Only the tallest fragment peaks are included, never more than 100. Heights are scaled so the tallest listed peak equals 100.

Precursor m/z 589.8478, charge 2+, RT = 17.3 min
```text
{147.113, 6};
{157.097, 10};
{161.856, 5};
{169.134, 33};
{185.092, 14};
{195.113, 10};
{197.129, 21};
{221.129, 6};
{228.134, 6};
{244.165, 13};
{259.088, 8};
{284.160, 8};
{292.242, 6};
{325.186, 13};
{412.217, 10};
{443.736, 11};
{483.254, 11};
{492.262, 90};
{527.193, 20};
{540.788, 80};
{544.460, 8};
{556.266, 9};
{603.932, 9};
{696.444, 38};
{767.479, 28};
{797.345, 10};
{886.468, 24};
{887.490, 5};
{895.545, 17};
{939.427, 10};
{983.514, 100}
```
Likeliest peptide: SPVQAPVQKPK
Probability correct: 99%
Formula: C53H91N15O15 | Precursor mass error: -0.7 ppm | Explained intensity: 26% | Bonds covered: 6 of 10 | Measured neutral mass: 1177.681 Da | Order taken from the database: S1-P2, P6-K9
Identified fragments: 147.113 y1+ | 157.097 a2+ | 185.092 b2+ | 244.165 y2+ | 284.160 b3+ | 325.186 PVQ internal | 412.217 b4+ | 483.254 b5+ | 696.444 y6+ | 767.479 y7+ | 895.545 y8+

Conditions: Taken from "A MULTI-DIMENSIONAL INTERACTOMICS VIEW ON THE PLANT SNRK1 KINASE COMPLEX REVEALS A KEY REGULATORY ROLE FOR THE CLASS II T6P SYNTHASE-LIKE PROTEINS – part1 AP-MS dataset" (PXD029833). This sample is of Arabidopsis thaliana origin. Enzymatic digestion was performed using trypsin.